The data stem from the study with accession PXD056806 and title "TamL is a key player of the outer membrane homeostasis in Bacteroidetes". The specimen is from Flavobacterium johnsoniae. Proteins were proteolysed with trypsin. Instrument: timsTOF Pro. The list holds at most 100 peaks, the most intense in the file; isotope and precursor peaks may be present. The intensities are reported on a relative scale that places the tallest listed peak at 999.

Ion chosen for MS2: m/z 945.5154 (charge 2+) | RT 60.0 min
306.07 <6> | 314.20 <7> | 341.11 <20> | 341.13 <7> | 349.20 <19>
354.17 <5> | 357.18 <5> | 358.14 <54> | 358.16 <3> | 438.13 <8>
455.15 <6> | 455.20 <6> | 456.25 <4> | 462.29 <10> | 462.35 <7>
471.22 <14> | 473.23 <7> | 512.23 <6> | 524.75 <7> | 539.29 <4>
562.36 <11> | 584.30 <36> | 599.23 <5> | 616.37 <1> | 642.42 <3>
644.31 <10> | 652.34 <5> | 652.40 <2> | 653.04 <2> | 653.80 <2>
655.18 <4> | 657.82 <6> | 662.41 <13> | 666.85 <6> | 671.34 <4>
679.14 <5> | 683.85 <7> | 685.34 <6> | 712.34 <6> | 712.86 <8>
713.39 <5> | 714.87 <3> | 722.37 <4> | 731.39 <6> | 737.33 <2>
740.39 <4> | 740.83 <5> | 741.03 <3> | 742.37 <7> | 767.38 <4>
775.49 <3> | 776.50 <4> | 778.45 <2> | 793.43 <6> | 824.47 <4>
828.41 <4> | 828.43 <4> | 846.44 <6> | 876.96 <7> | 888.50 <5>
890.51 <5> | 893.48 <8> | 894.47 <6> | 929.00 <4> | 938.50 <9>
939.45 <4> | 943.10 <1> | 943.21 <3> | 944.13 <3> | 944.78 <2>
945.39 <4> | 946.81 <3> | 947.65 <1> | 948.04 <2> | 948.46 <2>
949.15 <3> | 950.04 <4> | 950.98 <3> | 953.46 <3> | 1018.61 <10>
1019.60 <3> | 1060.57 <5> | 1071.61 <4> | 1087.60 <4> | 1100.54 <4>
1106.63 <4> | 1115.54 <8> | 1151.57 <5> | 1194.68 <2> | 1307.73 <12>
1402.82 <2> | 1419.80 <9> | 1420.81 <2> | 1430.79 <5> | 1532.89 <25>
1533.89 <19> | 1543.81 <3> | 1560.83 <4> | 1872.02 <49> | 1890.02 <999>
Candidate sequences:
#1 NQDLINSSKDLTVLTTK (probable)
PTMs: none | Precursor mass error: +3.0 ppm | Explained intensity: 75% | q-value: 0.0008 | Neutral mass: 1889.016 Da | Peptide ends: one end was not made by the enzyme | Order not fixed by the main ion series: N6-S8, T12-V13, T15-K17
Explained peaks: 341.11 -> b3-NH3, 349.20 -> y3, 358.14 -> b3, 462.29 -> y4, 471.22 -> b4, 584.30 -> b5, 662.41 -> y6, 714.87 -> b13++, 767.38 -> b7-H2O, 775.49 -> y7, 824.47 -> y15++, 888.50 -> y16++, 890.51 -> y8, 1018.61 -> y9, 1115.54 -> b10, 1419.80 -> y13, 1420.81 -> y13 isotope, 1532.89 -> y14, 1533.89 -> y14 isotope, 1890.02 -> precursor